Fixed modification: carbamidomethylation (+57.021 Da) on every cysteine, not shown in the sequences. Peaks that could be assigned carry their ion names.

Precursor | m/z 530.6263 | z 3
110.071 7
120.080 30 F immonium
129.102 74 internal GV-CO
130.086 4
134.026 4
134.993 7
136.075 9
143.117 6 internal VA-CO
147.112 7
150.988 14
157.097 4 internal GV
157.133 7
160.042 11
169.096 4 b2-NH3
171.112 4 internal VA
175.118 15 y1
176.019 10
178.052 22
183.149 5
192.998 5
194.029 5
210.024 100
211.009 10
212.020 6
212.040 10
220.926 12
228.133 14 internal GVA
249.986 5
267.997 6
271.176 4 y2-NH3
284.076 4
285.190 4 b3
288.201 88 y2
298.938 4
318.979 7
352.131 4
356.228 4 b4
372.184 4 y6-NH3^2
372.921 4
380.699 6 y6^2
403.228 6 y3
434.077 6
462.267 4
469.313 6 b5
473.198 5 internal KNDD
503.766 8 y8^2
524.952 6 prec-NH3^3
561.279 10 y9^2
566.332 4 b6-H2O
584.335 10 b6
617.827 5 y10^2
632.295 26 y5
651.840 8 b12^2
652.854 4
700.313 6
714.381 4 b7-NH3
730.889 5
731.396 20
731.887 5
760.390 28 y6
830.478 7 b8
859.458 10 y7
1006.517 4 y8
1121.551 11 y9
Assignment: KGVAIN[Deamidated]FVKNDDIR (confident)
Mods: deamidation on N6
Bond coverage: 10 of 13
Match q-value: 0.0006
Measured neutral mass: 1588.857 Da

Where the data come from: Species listed for the study: Homo sapiens and Mus musculus. The proteins were cleaved with trypsin. Note that the instrument was Q Exactive.